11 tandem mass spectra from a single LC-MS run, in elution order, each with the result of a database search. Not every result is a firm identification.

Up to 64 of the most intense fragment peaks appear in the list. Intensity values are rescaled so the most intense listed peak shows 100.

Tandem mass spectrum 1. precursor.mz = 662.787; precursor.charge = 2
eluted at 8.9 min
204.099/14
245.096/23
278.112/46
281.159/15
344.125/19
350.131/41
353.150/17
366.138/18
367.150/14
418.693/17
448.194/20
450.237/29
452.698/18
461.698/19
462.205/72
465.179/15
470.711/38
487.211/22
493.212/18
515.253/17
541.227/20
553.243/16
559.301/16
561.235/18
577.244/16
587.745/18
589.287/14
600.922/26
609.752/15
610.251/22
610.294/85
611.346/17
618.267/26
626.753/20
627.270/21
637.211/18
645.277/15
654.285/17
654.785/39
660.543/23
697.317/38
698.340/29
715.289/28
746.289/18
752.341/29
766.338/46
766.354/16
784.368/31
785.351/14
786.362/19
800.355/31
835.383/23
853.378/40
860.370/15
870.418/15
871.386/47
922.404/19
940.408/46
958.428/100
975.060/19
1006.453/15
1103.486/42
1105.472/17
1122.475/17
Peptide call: TGHGGTVSSSSYNA
Estimated probability: 0.99
Formula: C53H81N17O23
Taxon: Homo sapiens
Neutral mass: 1323.559 Da
Peptide ends: one end was not made by the enzyme
Annotation:
204.099/14 [y2+]
245.096/23 [?]
278.112/46 [int YN]
281.159/15 [?]
344.125/19 [?]
350.131/41 [y3-NH3+]
353.150/17 [b4+]
366.138/18 [?]
367.150/14 [?]
418.693/17 [?]
448.194/20 [?]
450.237/29 [?]
452.698/18 [?]
461.698/19 [?]
462.205/72 [?]
465.179/15 [?]
470.711/38 [b11-H2O++]
487.211/22 [?]
493.212/18 [b6-H2O+]
515.253/17 [?]
541.227/20 [y5+]
553.243/16 [?]
559.301/16 [?]
561.235/18 [b12++]
577.244/16 [?]
587.745/18 [?]
589.287/14 [?]
600.922/26 [?]
609.752/15 [b13-NH3++]
610.251/22 [y6-H2O+]
610.294/85 [b7+]
611.346/17 [?]
618.267/26 [b13++]
626.753/20 [?]
627.270/21 [?]
637.211/18 [?]
645.277/15 [?]
654.285/17 [parent-NH3++]
654.785/39 [?]
660.543/23 [?]
697.317/38 [b8+]
698.340/29 [?]
715.289/28 [y7+]
746.289/18 [?]
752.341/29 [?]
766.338/46 [?]
766.354/16 [b9-H2O+]
784.368/31 [b9+]
785.351/14 [?]
786.362/19 [?]
800.355/31 [?]
835.383/23 [?]
853.378/40 [b10-H2O+]
860.370/15 [?]
870.418/15 [?]
871.386/47 [b10+]
922.404/19 [?]
940.408/46 [b11-H2O+]
958.428/100 [b11+]
975.060/19 [?]
1006.453/15 [?]
1103.486/42 [b12-H2O+]
1105.472/17 [?]
1122.475/17 [?]

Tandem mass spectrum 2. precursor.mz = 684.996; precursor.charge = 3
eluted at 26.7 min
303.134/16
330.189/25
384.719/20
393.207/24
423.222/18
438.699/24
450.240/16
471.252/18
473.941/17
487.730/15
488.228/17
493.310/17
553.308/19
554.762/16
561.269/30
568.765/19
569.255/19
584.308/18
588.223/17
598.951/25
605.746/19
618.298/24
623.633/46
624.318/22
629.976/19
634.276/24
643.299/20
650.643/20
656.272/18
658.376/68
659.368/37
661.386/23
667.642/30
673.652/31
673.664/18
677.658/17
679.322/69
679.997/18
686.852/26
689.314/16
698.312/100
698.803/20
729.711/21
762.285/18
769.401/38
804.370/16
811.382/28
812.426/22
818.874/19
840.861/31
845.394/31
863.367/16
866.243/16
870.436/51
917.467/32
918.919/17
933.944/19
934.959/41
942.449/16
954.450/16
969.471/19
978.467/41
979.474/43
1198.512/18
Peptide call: PSHAQLHSDYMQPLTEAK
Estimated probability: 0.50
Neutral mass: 2051.966 Da
Annotation:
303.134/16 [?]
330.189/25 [?]
384.719/20 [y7-H2O++]
393.207/24 [?]
423.222/18 [?]
438.699/24 [?]
450.240/16 [y8-H2O++]
471.252/18 [?]
473.941/17 [?]
487.730/15 [?]
488.228/17 [?]
493.310/17 [?]
553.308/19 [?]
554.762/16 [?]
561.269/30 [?]
568.765/19 [b10++]
569.255/19 [?]
584.308/18 [?]
588.223/17 [?]
598.951/25 [?]
605.746/19 [?]
618.298/24 [?]
623.633/46 [y16+++]
624.318/22 [?]
629.976/19 [?]
634.276/24 [b11++]
643.299/20 [?]
650.643/20 [?]
656.272/18 [?]
658.376/68 [y6+]
659.368/37 [?]
661.386/23 [?]
667.642/30 [?]
673.652/31 [?]
673.664/18 [?]
677.658/17 [?]
679.322/69 [parent-NH3+++]
679.997/18 [?]
686.852/26 [?]
689.314/16 [b12-H2O++]
698.312/100 [b12++]
698.803/20 [?]
729.711/21 [?]
762.285/18 [?]
769.401/38 [y7-NH3+]
804.370/16 [?]
811.382/28 [?]
812.426/22 [?]
818.874/19 [?]
840.861/31 [?]
845.394/31 [b15-NH3++]
863.367/16 [?]
866.243/16 [?]
870.436/51 [?]
917.467/32 [y8+]
918.919/17 [?]
933.944/19 [?]
934.959/41 [y16++]
942.449/16 [?]
954.450/16 [?]
969.471/19 [y17-H2O++]
978.467/41 [y17++]
979.474/43 [?]
1198.512/18 [?]

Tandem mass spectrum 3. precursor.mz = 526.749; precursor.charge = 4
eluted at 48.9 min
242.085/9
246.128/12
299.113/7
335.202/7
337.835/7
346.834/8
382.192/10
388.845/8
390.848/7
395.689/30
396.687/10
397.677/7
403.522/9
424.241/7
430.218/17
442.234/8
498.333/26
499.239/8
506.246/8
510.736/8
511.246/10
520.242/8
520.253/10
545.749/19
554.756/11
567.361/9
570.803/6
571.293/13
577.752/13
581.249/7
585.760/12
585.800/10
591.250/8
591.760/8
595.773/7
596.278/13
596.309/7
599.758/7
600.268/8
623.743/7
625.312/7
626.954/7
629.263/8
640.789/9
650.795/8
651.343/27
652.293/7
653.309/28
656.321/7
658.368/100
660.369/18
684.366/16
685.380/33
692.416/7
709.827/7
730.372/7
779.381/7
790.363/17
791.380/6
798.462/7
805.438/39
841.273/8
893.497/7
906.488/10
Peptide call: RFHPDHFTC(+57.02)TFC(+57.02)LRPL
Estimated probability: 0.90
Formula: C95H138N28O23S2
Taxon: Homo sapiens
Neutral mass: 2102.967 Da
Peptide ends: one end was not made by the enzyme
Annotation:
242.085/9 [?]
246.128/12 [?]
299.113/7 [?]
335.202/7 [?]
337.835/7 [?]
346.834/8 [b8+++]
382.192/10 [?]
388.845/8 [?]
390.848/7 [?]
395.689/30 [b6++]
396.687/10 [?]
397.677/7 [?]
403.522/9 [?]
424.241/7 [?]
430.218/17 [?]
442.234/8 [?]
498.333/26 [y4+]
499.239/8 [?]
506.246/8 [?]
510.736/8 [b8-H2O++]
511.246/10 [?]
520.242/8 [?]
520.253/10 [?]
545.749/19 [?]
554.756/11 [?]
567.361/9 [?]
570.803/6 [?]
571.293/13 [?]
577.752/13 [?]
581.249/7 [?]
585.760/12 [?]
585.800/10 [?]
591.250/8 [b9-NH3++]
591.760/8 [?]
595.773/7 [?]
596.278/13 [?]
596.309/7 [?]
599.758/7 [b9++]
600.268/8 [?]
623.743/7 [?]
625.312/7 [?]
626.954/7 [?]
629.263/8 [?]
640.789/9 [?]
650.795/8 [?]
651.343/27 [?]
652.293/7 [?]
653.309/28 [b5+]
656.321/7 [?]
658.368/100 [y5+]
660.369/18 [?]
684.366/16 [?]
685.380/33 [?]
692.416/7 [?]
709.827/7 [?]
730.372/7 [?]
779.381/7 [?]
790.363/17 [b6+]
791.380/6 [?]
798.462/7 [?]
805.438/39 [y6+]
841.273/8 [?]
893.497/7 [?]
906.488/10 [y7+]

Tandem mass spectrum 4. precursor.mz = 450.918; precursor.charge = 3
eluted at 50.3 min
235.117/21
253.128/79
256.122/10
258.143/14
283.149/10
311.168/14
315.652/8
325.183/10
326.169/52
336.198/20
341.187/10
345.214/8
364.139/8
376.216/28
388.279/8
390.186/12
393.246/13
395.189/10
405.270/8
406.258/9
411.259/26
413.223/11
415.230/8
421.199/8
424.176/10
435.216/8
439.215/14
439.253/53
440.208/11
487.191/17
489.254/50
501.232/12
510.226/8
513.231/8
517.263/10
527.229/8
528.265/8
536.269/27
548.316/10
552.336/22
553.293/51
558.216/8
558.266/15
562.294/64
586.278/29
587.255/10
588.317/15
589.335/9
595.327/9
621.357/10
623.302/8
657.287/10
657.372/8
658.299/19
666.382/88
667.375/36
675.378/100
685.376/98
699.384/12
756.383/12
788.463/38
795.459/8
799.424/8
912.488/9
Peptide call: LPLDINPVVHPH
Estimated probability: 0.98
Formula: C63H99N17O16
Taxon: Homo sapiens
Neutral mass: 1349.732 Da
Peptide ends: one end was not made by the enzyme
Annotation:
235.117/21 [y2-H2O+]
253.128/79 [y2+]
256.122/10 [?]
258.143/14 [?]
283.149/10 [?]
311.168/14 [int NPV]
315.652/8 [?]
325.183/10 [int INP]
326.169/52 [int PLD]
336.198/20 [?]
341.187/10 [?]
345.214/8 [?]
364.139/8 [?]
376.216/28 [?]
388.279/8 [?]
390.186/12 [y3+]
393.246/13 [?]
395.189/10 [?]
405.270/8 [?]
406.258/9 [?]
411.259/26 [a4+]
413.223/11 [y11+++]
415.230/8 [?]
421.199/8 [?]
424.176/10 [?]
435.216/8 [?]
439.215/14 [?]
439.253/53 [b4+]
440.208/11 [?]
487.191/17 [?]
489.254/50 [y4+]
501.232/12 [?]
510.226/8 [?]
513.231/8 [?]
517.263/10 [?]
527.229/8 [?]
528.265/8 [?]
536.269/27 [?]
548.316/10 [?]
552.336/22 [b5+]
553.293/51 [int PLDIN]
558.216/8 [?]
558.266/15 [?]
562.294/64 [y10-NH3++]
586.278/29 [?]
587.255/10 [?]
588.317/15 [y5+]
589.335/9 [b11-H2O++]
595.327/9 [?]
621.357/10 [?]
623.302/8 [?]
657.287/10 [?]
657.372/8 [?]
658.299/19 [?]
666.382/88 [b6+]
667.375/36 [?]
675.378/100 [?]
685.376/98 [y6+]
699.384/12 [?]
756.383/12 [?]
788.463/38 [?]
795.459/8 [?]
799.424/8 [y7+]
912.488/9 [y8+]

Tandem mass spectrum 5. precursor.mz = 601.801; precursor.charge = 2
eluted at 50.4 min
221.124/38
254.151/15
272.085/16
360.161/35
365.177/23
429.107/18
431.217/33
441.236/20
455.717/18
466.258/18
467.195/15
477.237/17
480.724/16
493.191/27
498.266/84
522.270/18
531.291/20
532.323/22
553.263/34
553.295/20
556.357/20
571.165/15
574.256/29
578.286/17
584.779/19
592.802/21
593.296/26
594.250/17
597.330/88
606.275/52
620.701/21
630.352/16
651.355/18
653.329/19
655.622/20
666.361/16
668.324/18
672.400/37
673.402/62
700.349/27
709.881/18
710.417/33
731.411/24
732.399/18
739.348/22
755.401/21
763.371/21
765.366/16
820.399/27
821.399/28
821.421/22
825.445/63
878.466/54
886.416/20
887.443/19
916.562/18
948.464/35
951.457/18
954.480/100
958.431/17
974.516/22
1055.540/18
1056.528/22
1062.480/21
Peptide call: FTEDLVGSVVH
Estimated probability: 0.99
Formula: C54H83N13O18
Taxon: Homo sapiens
Neutral mass: 1201.587 Da
Peptide ends: one end was not made by the enzyme
Annotation:
221.124/38 [?]
254.151/15 [?]
272.085/16 [?]
360.161/35 [?]
365.177/23 [?]
429.107/18 [?]
431.217/33 [?]
441.236/20 [?]
455.717/18 [?]
466.258/18 [?]
467.195/15 [?]
477.237/17 [?]
480.724/16 [?]
493.191/27 [b4+]
498.266/84 [y5+]
522.270/18 [?]
531.291/20 [?]
532.323/22 [?]
553.263/34 [?]
553.295/20 [?]
556.357/20 [?]
571.165/15 [?]
574.256/29 [?]
578.286/17 [?]
584.779/19 [?]
592.802/21 [parent-H2O++]
593.296/26 [parent-NH3++]
594.250/17 [?]
597.330/88 [y6+]
606.275/52 [b5+]
620.701/21 [?]
630.352/16 [?]
651.355/18 [?]
653.329/19 [?]
655.622/20 [?]
666.361/16 [?]
668.324/18 [?]
672.400/37 [?]
673.402/62 [?]
700.349/27 [?]
709.881/18 [?]
710.417/33 [y7+]
731.411/24 [?]
732.399/18 [?]
739.348/22 [?]
755.401/21 [?]
763.371/21 [?]
765.366/16 [?]
820.399/27 [?]
821.399/28 [?]
821.421/22 [?]
825.445/63 [y8+]
878.466/54 [?]
886.416/20 [?]
887.443/19 [?]
916.562/18 [?]
948.464/35 [b9+]
951.457/18 [?]
954.480/100 [y9+]
958.431/17 [?]
974.516/22 [?]
1055.540/18 [y10+]
1056.528/22 [?]
1062.480/21 [?]

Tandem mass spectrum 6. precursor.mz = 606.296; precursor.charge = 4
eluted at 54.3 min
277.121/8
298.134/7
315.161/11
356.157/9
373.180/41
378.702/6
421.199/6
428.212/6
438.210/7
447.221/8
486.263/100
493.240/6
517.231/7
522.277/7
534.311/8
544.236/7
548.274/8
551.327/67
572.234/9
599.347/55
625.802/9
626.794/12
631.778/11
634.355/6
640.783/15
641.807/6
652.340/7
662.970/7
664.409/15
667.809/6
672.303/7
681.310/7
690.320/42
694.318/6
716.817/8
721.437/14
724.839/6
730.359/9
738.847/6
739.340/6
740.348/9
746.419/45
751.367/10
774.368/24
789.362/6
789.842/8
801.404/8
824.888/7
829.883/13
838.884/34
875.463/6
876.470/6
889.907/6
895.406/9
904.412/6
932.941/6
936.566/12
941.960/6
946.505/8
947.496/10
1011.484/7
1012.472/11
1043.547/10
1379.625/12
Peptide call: VSGQGLHEGHTFEPAEFIIDT(-18.01)R
Estimated probability: 0.20
Next best: VSGQGLHEGHTFEPAEFIID(-18.01)TR, probability 0.15
The site of the modification is ambiguous.
Neutral mass: 2421.155 Da
Annotation for the leading candidate:
277.121/8 [?]
298.134/7 [?]
315.161/11 [?]
356.157/9 [y3-NH3+]
373.180/41 [y3+]
378.702/6 [?]
421.199/6 [?]
428.212/6 [?]
438.210/7 [?]
447.221/8 [?]
486.263/100 [y4+]
493.240/6 [?]
517.231/7 [?]
522.277/7 [y9++]
534.311/8 [?]
544.236/7 [?]
548.274/8 [?]
551.327/67 [?]
572.234/9 [?]
599.347/55 [y5+]
625.802/9 [b12++]
626.794/12 [?]
631.778/11 [?]
634.355/6 [?]
640.783/15 [?]
641.807/6 [?]
652.340/7 [?]
662.970/7 [?]
664.409/15 [?]
667.809/6 [?]
672.303/7 [?]
681.310/7 [b13-H2O++]
690.320/42 [b13++]
694.318/6 [?]
716.817/8 [?]
721.437/14 [?]
724.839/6 [?]
730.359/9 [?]
738.847/6 [b14++]
739.340/6 [?]
740.348/9 [?]
746.419/45 [y6+]
751.367/10 [?]
774.368/24 [b15++]
789.362/6 [?]
789.842/8 [?]
801.404/8 [?]
824.888/7 [?]
829.883/13 [b16-H2O++]
838.884/34 [b16++]
875.463/6 [y7+]
876.470/6 [y7+ iso1]
889.907/6 [?]
895.406/9 [?]
904.412/6 [?]
932.941/6 [?]
936.566/12 [?]
941.960/6 [?]
946.505/8 [y8+]
947.496/10 [?]
1011.484/7 [?]
1012.472/11 [?]
1043.547/10 [y9+]
1379.625/12 [b13+]

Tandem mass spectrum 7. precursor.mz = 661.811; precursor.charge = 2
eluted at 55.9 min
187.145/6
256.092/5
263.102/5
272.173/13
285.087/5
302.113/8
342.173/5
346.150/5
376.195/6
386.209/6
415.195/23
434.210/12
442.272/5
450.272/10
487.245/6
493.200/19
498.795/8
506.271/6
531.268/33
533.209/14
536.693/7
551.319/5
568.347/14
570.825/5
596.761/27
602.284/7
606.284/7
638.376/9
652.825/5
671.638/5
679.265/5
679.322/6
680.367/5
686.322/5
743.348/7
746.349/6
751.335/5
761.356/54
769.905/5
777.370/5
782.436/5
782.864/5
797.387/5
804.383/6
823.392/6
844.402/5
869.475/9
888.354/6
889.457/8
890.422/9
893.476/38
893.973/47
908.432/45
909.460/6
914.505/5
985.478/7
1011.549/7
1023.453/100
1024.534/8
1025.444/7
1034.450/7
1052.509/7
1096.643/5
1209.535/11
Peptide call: IWDFTEPVC(+57.02)R
Estimated probability: 0.99
Formula: C60H87N15O17S
Taxon: Homo sapiens
Neutral mass: 1321.607 Da
Peptide ends: one end was not made by the enzyme
Annotation:
187.145/6 [?]
256.092/5 [?]
263.102/5 [int DF]
272.173/13 [a2+]
285.087/5 [?]
302.113/8 [int WD]
342.173/5 [?]
346.150/5 [?]
376.195/6 [?]
386.209/6 [?]
415.195/23 [b3+]
434.210/12 [y3+]
442.272/5 [?]
450.272/10 [?]
487.245/6 [?]
493.200/19 [?]
498.795/8 [?]
506.271/6 [?]
531.268/33 [y4+]
533.209/14 [?]
536.693/7 [?]
551.319/5 [?]
568.347/14 [?]
570.825/5 [?]
596.761/27 [y9-NH3++]
602.284/7 [?]
606.284/7 [?]
638.376/9 [?]
652.825/5 [?]
671.638/5 [?]
679.265/5 [?]
679.322/6 [?]
680.367/5 [?]
686.322/5 [?]
743.348/7 [y6-H2O+]
746.349/6 [?]
751.335/5 [?]
761.356/54 [y6+]
769.905/5 [?]
777.370/5 [?]
782.436/5 [?]
782.864/5 [?]
797.387/5 [?]
804.383/6 [?]
823.392/6 [?]
844.402/5 [?]
869.475/9 [?]
888.354/6 [?]
889.457/8 [?]
890.422/9 [y7-H2O+]
893.476/38 [?]
893.973/47 [?]
908.432/45 [y7+]
909.460/6 [?]
914.505/5 [?]
985.478/7 [?]
1011.549/7 [?]
1023.453/100 [y8+]
1024.534/8 [?]
1025.444/7 [?]
1034.450/7 [?]
1052.509/7 [?]
1096.643/5 [?]
1209.535/11 [y9+]

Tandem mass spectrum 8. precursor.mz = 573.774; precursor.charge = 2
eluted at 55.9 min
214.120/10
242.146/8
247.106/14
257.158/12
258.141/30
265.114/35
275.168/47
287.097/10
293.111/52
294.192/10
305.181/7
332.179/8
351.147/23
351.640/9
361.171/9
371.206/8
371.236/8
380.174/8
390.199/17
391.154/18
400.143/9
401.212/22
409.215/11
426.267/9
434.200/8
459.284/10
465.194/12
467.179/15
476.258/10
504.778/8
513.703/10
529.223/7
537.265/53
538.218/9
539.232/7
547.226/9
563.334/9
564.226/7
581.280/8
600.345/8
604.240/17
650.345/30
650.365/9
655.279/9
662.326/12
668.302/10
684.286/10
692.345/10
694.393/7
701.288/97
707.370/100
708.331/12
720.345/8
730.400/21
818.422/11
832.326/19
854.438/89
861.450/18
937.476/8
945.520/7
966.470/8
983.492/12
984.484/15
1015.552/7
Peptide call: YEFGIFN(+0.98)QK
Estimated probability: 0.98
Formula: C55H75N11O16
Neutral mass: 1145.533 Da
Annotation:
214.120/10 [?]
242.146/8 [?]
247.106/14 [?]
257.158/12 [y2-H2O+]
258.141/30 [y2-NH3+]
265.114/35 [a2+]
275.168/47 [y2+]
287.097/10 [?]
293.111/52 [b2+]
294.192/10 [?]
305.181/7 [?]
332.179/8 [?]
351.147/23 [?]
351.640/9 [?]
361.171/9 [?]
371.206/8 [?]
371.236/8 [?]
380.174/8 [?]
390.199/17 [y3+]
391.154/18 [?]
400.143/9 [?]
401.212/22 [?]
409.215/11 [?]
426.267/9 [?]
434.200/8 [?]
459.284/10 [?]
465.194/12 [?]
467.179/15 [?]
476.258/10 [?]
504.778/8 [?]
513.703/10 [?]
529.223/7 [?]
537.265/53 [y4+]
538.218/9 [?]
539.232/7 [?]
547.226/9 [?]
563.334/9 [?]
564.226/7 [?]
581.280/8 [?]
600.345/8 [?]
604.240/17 [?]
650.345/30 [y5+]
650.365/9 [?]
655.279/9 [?]
662.326/12 [?]
668.302/10 [?]
684.286/10 [?]
692.345/10 [?]
694.393/7 [?]
701.288/97 [?]
707.370/100 [y6+]
708.331/12 [?]
720.345/8 [?]
730.400/21 [?]
818.422/11 [?]
832.326/19 [?]
854.438/89 [y7+]
861.450/18 [?]
937.476/8 [?]
945.520/7 [?]
966.470/8 [y8-NH3+]
983.492/12 [y8+]
984.484/15 [?]
1015.552/7 [?]

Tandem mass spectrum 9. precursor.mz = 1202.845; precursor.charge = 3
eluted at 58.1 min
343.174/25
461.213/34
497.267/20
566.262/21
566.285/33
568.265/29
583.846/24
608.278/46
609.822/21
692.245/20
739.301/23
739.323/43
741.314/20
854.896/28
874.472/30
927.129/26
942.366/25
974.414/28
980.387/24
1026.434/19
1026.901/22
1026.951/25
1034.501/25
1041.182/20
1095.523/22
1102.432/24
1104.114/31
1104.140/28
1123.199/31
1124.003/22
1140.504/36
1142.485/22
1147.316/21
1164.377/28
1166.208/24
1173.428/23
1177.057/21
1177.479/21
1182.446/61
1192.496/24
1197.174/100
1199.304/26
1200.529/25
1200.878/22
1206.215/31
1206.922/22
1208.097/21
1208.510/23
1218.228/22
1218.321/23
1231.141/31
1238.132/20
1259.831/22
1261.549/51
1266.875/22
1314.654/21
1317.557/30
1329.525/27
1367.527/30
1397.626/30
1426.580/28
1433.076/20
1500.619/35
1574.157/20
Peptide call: LLANHPLDC(+57.02)PIC(+57.02)DQGGEC(+57.02)DLQDQSMMFGNDR
Estimated probability: 0.85
Formula: C146H228N44O53S5
Taxon: Homo sapiens
Neutral mass: 3605.513 Da
Peptide ends: one end was not made by the enzyme
Annotation:
343.174/25 [?]
461.213/34 [y4+]
497.267/20 [?]
566.262/21 [?]
566.285/33 [b10++]
568.265/29 [?]
583.846/24 [?]
608.278/46 [y5+]
609.822/21 [?]
692.245/20 [?]
739.301/23 [?]
739.323/43 [y6+]
741.314/20 [?]
854.896/28 [?]
874.472/30 [b8+]
927.129/26 [?]
942.366/25 [?]
974.414/28 [?]
980.387/24 [y17++]
1026.434/19 [?]
1026.901/22 [?]
1026.951/25 [?]
1034.501/25 [b9+]
1041.182/20 [?]
1095.523/22 [?]
1102.432/24 [?]
1104.114/31 [?]
1104.140/28 [?]
1123.199/31 [?]
1124.003/22 [?]
1140.504/36 [?]
1142.485/22 [?]
1147.316/21 [?]
1164.377/28 [?]
1166.208/24 [?]
1173.428/23 [y20-NH3++]
1177.057/21 [?]
1177.479/21 [?]
1182.446/61 [y10-H2O+]
1192.496/24 [?]
1197.174/100 [parent-NH3+++]
1199.304/26 [?]
1200.529/25 [?]
1200.878/22 [?]
1206.215/31 [?]
1206.922/22 [?]
1208.097/21 [?]
1208.510/23 [?]
1218.228/22 [?]
1218.321/23 [?]
1231.141/31 [?]
1238.132/20 [?]
1259.831/22 [?]
1261.549/51 [b22++]
1266.875/22 [?]
1314.654/21 [?]
1317.557/30 [?]
1329.525/27 [?]
1367.527/30 [?]
1397.626/30 [?]
1426.580/28 [?]
1433.076/20 [?]
1500.619/35 [?]
1574.157/20 [?]

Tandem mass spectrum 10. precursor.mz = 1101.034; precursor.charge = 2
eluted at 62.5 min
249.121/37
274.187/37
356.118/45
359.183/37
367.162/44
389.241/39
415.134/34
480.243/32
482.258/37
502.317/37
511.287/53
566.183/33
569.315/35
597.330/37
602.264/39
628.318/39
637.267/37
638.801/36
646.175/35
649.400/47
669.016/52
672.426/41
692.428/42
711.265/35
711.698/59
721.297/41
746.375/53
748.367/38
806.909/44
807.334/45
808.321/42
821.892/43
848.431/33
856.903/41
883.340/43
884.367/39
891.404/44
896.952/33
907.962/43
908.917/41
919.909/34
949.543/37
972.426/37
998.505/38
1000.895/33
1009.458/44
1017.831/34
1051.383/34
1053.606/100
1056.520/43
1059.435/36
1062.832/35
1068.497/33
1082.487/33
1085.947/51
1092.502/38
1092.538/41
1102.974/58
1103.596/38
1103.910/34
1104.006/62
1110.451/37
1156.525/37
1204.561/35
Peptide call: AISLTC(+57.02)GDSEDPPADVAIELK
Estimated probability: 0.60
Neutral mass: 2200.053 Da
Annotation:
249.121/37 [?]
274.187/37 [?]
356.118/45 [?]
359.183/37 [?]
367.162/44 [?]
389.241/39 [y3+]
415.134/34 [?]
480.243/32 [?]
482.258/37 [?]
502.317/37 [y4+]
511.287/53 [?]
566.183/33 [?]
569.315/35 [?]
597.330/37 [?]
602.264/39 [?]
628.318/39 [b6-H2O+]
637.267/37 [?]
638.801/36 [?]
646.175/35 [?]
649.400/47 [?]
669.016/52 [?]
672.426/41 [y6+]
692.428/42 [?]
711.265/35 [?]
711.698/59 [?]
721.297/41 [?]
746.375/53 [?]
748.367/38 [?]
806.909/44 [?]
807.334/45 [?]
808.321/42 [?]
821.892/43 [?]
848.431/33 [?]
856.903/41 [?]
883.340/43 [?]
884.367/39 [?]
891.404/44 [?]
896.952/33 [?]
907.962/43 [?]
908.917/41 [y17++]
919.909/34 [?]
949.543/37 [?]
972.426/37 [?]
998.505/38 [?]
1000.895/33 [?]
1009.458/44 [?]
1017.831/34 [?]
1051.383/34 [?]
1053.606/100 [?]
1056.520/43 [y20-H2O++]
1059.435/36 [?]
1062.832/35 [?]
1068.497/33 [?]
1082.487/33 [?]
1085.947/51 [?]
1092.502/38 [?]
1092.538/41 [parent-NH3++]
1102.974/58 [?]
1103.596/38 [?]
1103.910/34 [?]
1104.006/62 [?]
1110.451/37 [?]
1156.525/37 [?]
1204.561/35 [?]

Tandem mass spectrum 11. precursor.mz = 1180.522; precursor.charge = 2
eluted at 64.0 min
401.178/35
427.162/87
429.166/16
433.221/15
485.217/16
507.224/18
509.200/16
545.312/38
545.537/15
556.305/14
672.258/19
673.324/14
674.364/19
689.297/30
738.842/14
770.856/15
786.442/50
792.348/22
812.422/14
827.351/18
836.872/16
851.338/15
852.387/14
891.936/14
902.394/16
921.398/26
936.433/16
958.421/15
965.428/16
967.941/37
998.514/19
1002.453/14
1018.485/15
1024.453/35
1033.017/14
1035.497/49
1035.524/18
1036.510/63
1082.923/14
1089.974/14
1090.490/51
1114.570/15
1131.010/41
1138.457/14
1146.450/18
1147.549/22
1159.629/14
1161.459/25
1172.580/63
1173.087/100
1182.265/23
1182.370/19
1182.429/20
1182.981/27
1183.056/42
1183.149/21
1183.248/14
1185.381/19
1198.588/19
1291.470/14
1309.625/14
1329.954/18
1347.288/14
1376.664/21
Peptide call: ITYGQGSGTAVYNNNMYVNMY
Estimated probability: 0.75
Neutral mass: 2359.029 Da
Annotation:
401.178/35 [?]
427.162/87 [y3+]
429.166/16 [?]
433.221/15 [?]
485.217/16 [?]
507.224/18 [?]
509.200/16 [y4-NH3+]
545.312/38 [?]
545.537/15 [?]
556.305/14 [?]
672.258/19 [y5-NH3+]
673.324/14 [?]
674.364/19 [?]
689.297/30 [y5+]
738.842/14 [?]
770.856/15 [?]
786.442/50 [?]
792.348/22 [?]
812.422/14 [?]
827.351/18 [?]
836.872/16 [?]
851.338/15 [?]
852.387/14 [?]
891.936/14 [?]
902.394/16 [?]
921.398/26 [?]
936.433/16 [b10+]
958.421/15 [?]
965.428/16 [?]
967.941/37 [?]
998.514/19 [?]
1002.453/14 [?]
1018.485/15 [b11-NH3+]
1024.453/35 [?]
1033.017/14 [?]
1035.497/49 [?]
1035.524/18 [b11+]
1036.510/63 [?]
1082.923/14 [?]
1089.974/14 [?]
1090.490/51 [?]
1114.570/15 [?]
1131.010/41 [?]
1138.457/14 [?]
1146.450/18 [?]
1147.549/22 [?]
1159.629/14 [?]
1161.459/25 [?]
1172.580/63 [?]
1173.087/100 [?]
1182.265/23 [?]
1182.370/19 [?]
1182.429/20 [?]
1182.981/27 [?]
1183.056/42 [?]
1183.149/21 [?]
1183.248/14 [?]
1185.381/19 [?]
1198.588/19 [b12+]
1291.470/14 [?]
1309.625/14 [?]
1329.954/18 [?]
1347.288/14 [?]
1376.664/21 [?]

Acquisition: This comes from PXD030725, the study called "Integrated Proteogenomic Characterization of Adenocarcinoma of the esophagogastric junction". The origin of the sample is Homo sapiens. Experimental condition: material: esophagogastric junction tissue. The proteins had been digested by trypsin. Spectra from autoflex.